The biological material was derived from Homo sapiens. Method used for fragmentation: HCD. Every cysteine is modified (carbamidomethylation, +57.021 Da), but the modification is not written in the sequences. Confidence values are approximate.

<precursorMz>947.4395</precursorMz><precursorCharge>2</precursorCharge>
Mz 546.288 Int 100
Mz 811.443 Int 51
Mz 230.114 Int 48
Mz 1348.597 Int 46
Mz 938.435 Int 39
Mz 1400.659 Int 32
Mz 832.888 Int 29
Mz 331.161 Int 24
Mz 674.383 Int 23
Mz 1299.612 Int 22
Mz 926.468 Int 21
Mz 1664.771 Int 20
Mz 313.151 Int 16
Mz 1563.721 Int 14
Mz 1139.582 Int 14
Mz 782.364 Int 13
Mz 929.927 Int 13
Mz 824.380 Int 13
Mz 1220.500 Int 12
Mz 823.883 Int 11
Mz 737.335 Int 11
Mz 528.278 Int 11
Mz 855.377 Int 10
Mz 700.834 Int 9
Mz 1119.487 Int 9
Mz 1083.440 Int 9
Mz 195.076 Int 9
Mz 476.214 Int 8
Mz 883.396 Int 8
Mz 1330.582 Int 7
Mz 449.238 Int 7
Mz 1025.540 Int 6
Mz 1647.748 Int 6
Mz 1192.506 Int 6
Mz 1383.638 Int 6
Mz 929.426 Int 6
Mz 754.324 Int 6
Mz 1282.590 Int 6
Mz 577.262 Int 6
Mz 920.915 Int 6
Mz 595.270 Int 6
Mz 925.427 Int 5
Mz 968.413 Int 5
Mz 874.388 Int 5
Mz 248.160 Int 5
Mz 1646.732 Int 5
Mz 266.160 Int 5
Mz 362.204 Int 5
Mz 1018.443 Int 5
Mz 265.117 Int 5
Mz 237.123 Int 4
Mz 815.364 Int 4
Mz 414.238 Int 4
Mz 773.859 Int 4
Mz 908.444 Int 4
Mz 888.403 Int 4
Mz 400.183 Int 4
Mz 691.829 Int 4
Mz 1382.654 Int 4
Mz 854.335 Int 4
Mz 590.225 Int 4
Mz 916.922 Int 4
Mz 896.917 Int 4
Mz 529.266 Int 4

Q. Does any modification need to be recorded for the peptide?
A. None.

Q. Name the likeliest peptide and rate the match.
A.
1. TQTYTCNVDHKPSNTK, very strong

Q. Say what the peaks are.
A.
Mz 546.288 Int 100 y(5)+
Mz 811.443 Int 51 y(7)+
Mz 230.114 Int 48 b(2)+
Mz 1348.597 Int 46 b(11)+
Mz 938.435 Int 39 prec-H2O++
Mz 1400.659 Int 32 y(12)+
Mz 832.888 Int 29 y(14)++
Mz 331.161 Int 24 b(3)+
Mz 674.383 Int 23 y(6)+
Mz 1299.612 Int 22 y(11)+
Mz 926.468 Int 21 y(8)+
Mz 1664.771 Int 20 y(14)+
Mz 313.151 Int 16 b(3)-H2O+
Mz 1563.721 Int 14 y(13)+
Mz 1139.582 Int 14 y(10)+
Mz 782.364 Int 13 y(13)++
Mz 929.927 Int 13 ?
Mz 824.380 Int 13 y(14)-NH3++
Mz 1220.500 Int 12 b(10)+
Mz 823.883 Int 11 y(14)-H2O++
Mz 737.335 Int 11 ?
Mz 528.278 Int 11 y(5)-H2O+
Mz 855.377 Int 10 ?
Mz 700.834 Int 9 y(12)++
Mz 1119.487 Int 9 ?
Mz 1083.440 Int 9 b(9)+
Mz 195.076 Int 9 ?
Mz 476.214 Int 8 b(4)-H2O+
Mz 883.396 Int 8 ?
Mz 1330.582 Int 7 b(11)-H2O+
Mz 449.238 Int 7 y(4)+
Mz 1025.540 Int 6 y(9)+
Mz 1647.748 Int 6 y(14)-NH3+
Mz 1192.506 Int 6 a(10)+
Mz 1383.638 Int 6 y(12)-NH3+
Mz 929.426 Int 6 ?
Mz 754.324 Int 6 ?
Mz 1282.590 Int 6 y(11)-NH3+
Mz 577.262 Int 6 b(5)-H2O+
Mz 920.915 Int 6 ?
Mz 595.270 Int 6 b(5)+
Mz 925.427 Int 5 ?
Mz 968.413 Int 5 b(8)+
Mz 874.388 Int 5 b(15)++
Mz 248.160 Int 5 y(2)+
Mz 1646.732 Int 5 b(14)+
Mz 266.160 Int 5 int. HK
Mz 362.204 Int 5 y(3)+
Mz 1018.443 Int 5 ?
Mz 265.117 Int 5 int. TY
Mz 237.123 Int 4 int. TY-CO
Mz 815.364 Int 4 ?
Mz 414.238 Int 4 ?
Mz 773.859 Int 4 y(13)-NH3++
Mz 908.444 Int 4 ?
Mz 888.403 Int 4 y(15)-NH3++
Mz 400.183 Int 4 int. PSNT
Mz 691.829 Int 4 y(12)-H2O++
Mz 1382.654 Int 4 y(12)-H2O+
Mz 854.335 Int 4 ?
Mz 590.225 Int 4 ?
Mz 916.922 Int 4 ?
Mz 896.917 Int 4 y(15)++
Mz 529.266 Int 4 y(5)-NH3+

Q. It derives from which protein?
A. Immunoglobulin heavy constant gamma 2 (IGHG2, P01859), residues 78 to 93.